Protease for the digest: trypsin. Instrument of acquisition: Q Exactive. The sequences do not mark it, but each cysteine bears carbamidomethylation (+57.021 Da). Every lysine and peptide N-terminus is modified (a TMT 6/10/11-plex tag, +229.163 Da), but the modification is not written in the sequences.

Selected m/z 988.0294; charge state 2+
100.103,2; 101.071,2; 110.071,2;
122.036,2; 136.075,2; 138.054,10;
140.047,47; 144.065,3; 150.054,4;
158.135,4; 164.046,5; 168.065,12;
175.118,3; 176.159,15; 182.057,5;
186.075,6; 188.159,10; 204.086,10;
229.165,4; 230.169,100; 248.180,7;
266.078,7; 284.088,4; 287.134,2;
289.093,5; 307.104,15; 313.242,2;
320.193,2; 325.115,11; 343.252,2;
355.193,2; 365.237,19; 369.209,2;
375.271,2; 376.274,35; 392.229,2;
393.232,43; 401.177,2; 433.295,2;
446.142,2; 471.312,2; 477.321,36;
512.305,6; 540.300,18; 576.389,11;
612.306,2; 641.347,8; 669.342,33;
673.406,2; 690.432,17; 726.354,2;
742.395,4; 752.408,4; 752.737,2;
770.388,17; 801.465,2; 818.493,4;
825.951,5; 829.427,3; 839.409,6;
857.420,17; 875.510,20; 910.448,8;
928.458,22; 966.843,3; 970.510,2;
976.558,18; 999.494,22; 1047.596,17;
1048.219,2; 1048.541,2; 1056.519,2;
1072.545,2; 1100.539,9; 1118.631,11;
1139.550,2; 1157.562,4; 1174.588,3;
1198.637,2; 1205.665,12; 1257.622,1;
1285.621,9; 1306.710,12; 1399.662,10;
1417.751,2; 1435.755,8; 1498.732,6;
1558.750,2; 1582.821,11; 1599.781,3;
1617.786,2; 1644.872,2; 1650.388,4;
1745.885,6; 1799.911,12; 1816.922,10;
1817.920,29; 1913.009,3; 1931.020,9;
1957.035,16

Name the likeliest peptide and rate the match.
YFETSAATGQNVTK (secure, 99%)

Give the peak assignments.
immonium Q 101.071, immonium Y 136.075, whole tag 230.169, int TGQ 287.134, a1 365.237, y1 376.274, b1 393.232, int TGQN 401.177, y2 477.321, a2 512.305, b2 540.300, y3 576.389, a3 641.347, b3 669.342, y4-NH3 673.406, y4 690.432, a4 742.395, b4 770.388, y5-NH3 801.465, y5 818.493, a5 829.427, b5-H2O 839.409, b5 857.420, y6 875.510, b6-H2O 910.448, b6 928.458, y7 976.558, b7 999.494, y8 1047.596, a8 1072.545, b8 1100.539, y9 1118.631, b9-H2O 1139.550, b9 1157.562, y10 1205.665, a10 1257.622, b10 1285.621, y11 1306.710, b11 1399.662, y12-H2O 1417.751, y12 1435.755, b12 1498.732, y13 1582.821, b13 1599.781

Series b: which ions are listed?
b1, b2, b3, b4, b5, b6, b7, b8, b9, b10, b11, b12 and b13.